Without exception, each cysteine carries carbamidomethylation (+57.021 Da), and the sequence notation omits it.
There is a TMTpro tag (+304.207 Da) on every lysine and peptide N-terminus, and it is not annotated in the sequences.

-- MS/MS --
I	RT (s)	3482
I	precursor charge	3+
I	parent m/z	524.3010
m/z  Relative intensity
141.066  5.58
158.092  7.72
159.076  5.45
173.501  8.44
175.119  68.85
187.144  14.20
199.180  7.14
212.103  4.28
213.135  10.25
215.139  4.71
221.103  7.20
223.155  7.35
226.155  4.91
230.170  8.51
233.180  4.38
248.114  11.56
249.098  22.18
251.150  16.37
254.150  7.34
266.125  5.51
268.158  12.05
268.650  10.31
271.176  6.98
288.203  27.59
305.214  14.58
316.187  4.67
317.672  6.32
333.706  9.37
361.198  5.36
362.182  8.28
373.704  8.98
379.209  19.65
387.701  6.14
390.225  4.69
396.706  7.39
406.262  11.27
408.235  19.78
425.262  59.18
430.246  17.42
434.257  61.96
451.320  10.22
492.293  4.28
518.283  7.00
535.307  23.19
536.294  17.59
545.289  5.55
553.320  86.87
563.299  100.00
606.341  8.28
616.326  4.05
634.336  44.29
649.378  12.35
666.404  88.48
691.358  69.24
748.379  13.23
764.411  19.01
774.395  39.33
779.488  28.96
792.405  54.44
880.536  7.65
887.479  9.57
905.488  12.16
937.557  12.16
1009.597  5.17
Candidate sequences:
1. EEAGTLLQHLR (confidence 0.99)
Mods: only the fixed ones
Matched intensity: 84%
Bonds covered: 10 of 10
Organism: Rattus norvegicus
Measured neutral mass: 1569.881 Da
Peak identities: 141.066 [int. GT-H2O], 158.092 [y1-NH3], 159.076 [int. GT], 175.119 [y1], 187.144 [int. TL-CO], 213.135 [y3++], 215.139 [int. TL], 223.155 [int. HL-CO], 251.150 [int. HL], 266.125 [int. QH], 268.650 [y4-NH3++], 271.176 [y2-NH3], 288.203 [y2], 305.214 [cleaved tag], 333.706 [y5++], 379.209 [int. LQH], 406.262 [a1], 408.235 [y3-NH3], 425.262 [y3], 434.257 [b1], 492.293 [int. LLQH], 535.307 [a2], 536.294 [y4-NH3], 545.289 [b2-H2O], 553.320 [y4], 563.299 [b2], 606.341 [a3], 616.326 [b3-H2O], 634.336 [b3], 649.378 [y5-NH3], 666.404 [y5], 691.358 [b4], 764.411 [a5], 774.395 [b5-H2O], 779.488 [y6], 792.405 [b5], 880.536 [y7], 887.479 [b6-H2O], 905.488 [b6], 937.557 [y8]

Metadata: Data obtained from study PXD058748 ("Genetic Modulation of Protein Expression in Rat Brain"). Species of origin: Rattus norvegicus. The peptides come from proteins digested with trypsin. Run on Orbitrap Fusion, fragmented with HCD.